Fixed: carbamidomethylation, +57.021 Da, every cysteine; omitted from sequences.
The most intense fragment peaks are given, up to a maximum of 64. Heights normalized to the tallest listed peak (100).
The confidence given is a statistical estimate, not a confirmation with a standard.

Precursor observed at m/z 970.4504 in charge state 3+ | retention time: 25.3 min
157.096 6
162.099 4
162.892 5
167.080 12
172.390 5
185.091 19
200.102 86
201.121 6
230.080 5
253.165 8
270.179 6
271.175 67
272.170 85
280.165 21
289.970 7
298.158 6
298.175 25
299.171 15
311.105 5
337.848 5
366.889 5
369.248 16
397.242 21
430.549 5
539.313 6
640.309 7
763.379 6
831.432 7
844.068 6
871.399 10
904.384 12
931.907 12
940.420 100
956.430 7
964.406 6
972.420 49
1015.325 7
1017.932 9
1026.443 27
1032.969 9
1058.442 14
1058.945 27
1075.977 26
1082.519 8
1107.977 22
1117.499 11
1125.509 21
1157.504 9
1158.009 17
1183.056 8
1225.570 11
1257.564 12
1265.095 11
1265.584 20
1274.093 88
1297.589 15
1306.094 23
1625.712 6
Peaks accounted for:
mz,ion
200.10,b3
271.18,a4
272.17,y2
280.17,internal PSI-H2O
298.18,internal PSI
299.17,b4
369.25,internal IVVG
397.24,internal VPSI
763.38,y7-CH4SO
940.42,y17-CH4SO++
972.42,y17++
1026.44,y19-CH4SO++
1058.44,y19++
1058.95,y19++ isotope
1075.98,y20-CH4SO++
1107.98,y20++
1125.51,y21-CH4SO++
1157.50,y21++
1158.01,y21++ isotope
1225.57,y23-CH4SO++
1257.56,y23++
1274.09,y24-CH4SO++
1297.59,y24-NH3++
1306.09,y24++
Candidate: AAGVPSIVVGDHNYGEGSSREHAAM(ox)EPR
Match probability: 90%
PTMs: oxidation on M25
Molecular formula: C121H189N39O43S
Calculated mass: 2908.3522 Da
Matched intensity: 75%
Backbone bonds with an ion: 8 of 27
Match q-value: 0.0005
Protein: Aconitate hydratase A (Fjoh_1952, A5FII8)
Taxon: Flavobacterium johnsoniae
Residues the ladder does not order: A1-G3, S6-I7, G10-D11, H12-E26, P27-R28

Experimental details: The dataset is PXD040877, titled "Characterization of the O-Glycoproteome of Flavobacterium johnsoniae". Organism(s): Flavobacterium johnsoniae UW101. Proteolysis: trypsin. These spectra were measured on Orbitrap Fusion Lumos.